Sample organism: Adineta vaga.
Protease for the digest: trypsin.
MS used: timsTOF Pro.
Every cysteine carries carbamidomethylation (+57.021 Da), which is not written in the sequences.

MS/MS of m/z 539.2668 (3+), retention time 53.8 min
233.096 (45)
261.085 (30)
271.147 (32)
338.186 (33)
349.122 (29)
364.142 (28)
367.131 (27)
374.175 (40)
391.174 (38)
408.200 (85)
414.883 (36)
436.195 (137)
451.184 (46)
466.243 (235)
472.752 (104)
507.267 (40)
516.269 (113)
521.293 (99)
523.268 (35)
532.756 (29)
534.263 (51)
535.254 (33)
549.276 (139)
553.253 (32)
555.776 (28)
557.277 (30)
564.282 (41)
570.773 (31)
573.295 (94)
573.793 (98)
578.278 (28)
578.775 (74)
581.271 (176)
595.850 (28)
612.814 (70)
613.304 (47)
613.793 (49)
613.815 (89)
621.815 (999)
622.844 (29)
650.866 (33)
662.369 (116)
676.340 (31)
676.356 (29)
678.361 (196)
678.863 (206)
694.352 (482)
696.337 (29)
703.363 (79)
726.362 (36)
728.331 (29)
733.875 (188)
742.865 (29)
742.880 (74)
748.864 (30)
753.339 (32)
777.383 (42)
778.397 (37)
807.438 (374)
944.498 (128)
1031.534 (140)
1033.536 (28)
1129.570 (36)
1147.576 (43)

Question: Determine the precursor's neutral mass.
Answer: 1614.779 Da, from (m/z − 1.00728) × 3.

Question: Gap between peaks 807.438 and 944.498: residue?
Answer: Taking the difference yields 137.060, in agreement with histidine (H), residue mass 137.059.

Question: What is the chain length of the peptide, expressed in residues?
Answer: 13 residues long.

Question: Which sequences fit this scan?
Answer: MEIPNSHILDQYR
Posterior probability: 0.99
Next best: none in contention

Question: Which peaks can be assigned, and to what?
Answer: a2 233.096 | y2 338.186 | b3 374.175 | y10+++ 414.883 | internal-PNSH 436.195 | y3 466.243 | y7++ 472.752 | y8-H2O++ 507.267 | y8++ 516.269 | internal-PNSHI 549.276 | y9-H2O++ 564.282 | y9++ 573.295 | y9++ iso1 573.793 | y4 581.271 | y10-H2O++ 612.814 | y10-NH3++ 613.304 | y10++ 621.815 | internal-PNSHIL 662.369 | y5-H2O 676.340 | y11++ 678.361 | y11++ iso1 678.863 | y5 694.352 | y12-H2O++ 733.875 | y12++ 742.880 | y6 807.438 | y7 944.498 | y8 1031.534